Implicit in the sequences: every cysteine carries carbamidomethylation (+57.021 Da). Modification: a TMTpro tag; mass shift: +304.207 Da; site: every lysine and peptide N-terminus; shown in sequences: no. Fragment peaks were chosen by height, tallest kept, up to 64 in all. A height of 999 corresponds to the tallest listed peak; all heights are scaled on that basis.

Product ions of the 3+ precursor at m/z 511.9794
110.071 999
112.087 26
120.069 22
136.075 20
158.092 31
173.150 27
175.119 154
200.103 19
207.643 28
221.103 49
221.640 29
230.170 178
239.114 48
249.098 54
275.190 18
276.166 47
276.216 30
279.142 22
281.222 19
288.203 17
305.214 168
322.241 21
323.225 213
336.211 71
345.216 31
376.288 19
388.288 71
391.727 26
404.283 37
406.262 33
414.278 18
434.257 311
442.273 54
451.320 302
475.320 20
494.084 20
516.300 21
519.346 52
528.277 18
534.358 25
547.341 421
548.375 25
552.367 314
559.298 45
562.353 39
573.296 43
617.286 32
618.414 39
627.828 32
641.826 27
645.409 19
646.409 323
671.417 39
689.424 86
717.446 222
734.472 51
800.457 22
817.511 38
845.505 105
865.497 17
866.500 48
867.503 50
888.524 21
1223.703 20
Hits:
* EIVAQHTK	confident
Elemental formula: C56[13C]14H118N14[15N]4O19
Explained intensity: 69%
Bond coverage: 7 of 7
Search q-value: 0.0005
Species: Homo sapiens
Order not shown by the fragments: none
Assigned peaks:
* 110.071 = imm(H)
* 200.103 = internal AQ
* 221.103 = internal HT-H2O
* 239.114 = internal HT
* 305.214 = tag ion
* 336.211 = y3-H2O++
* 345.216 = y3++
* 406.262 = a1+
* 434.257 = b1+
* 451.320 = y1+
* 519.346 = a2+
* 534.358 = y2-H2O+
* 547.341 = b2+
* 552.367 = y2+
* 618.414 = a3+
* 646.409 = b3+
* 671.417 = y3-H2O+
* 689.424 = y3+
* 717.446 = b4+
* 800.457 = y4-NH3+
* 817.511 = a5+
* 845.505 = b5+
* 888.524 = y5+

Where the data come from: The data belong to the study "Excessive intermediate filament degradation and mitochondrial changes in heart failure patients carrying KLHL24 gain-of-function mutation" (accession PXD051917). Taxonomy: Homo sapiens. Cardiomyocytes were lysed in SDS, reduced, alkylated, digested with trypsin, labelled with TMTpro, pooled and split into 20 high-pH fractions. FFPE heart tissue was digested label-free. Both were run on nanoLC C18 with Orbitrap Exploris 480 DDA. Digested with trypsin. Mass spectrometer: Orbitrap Exploris 480. Fragmentation method: HCD.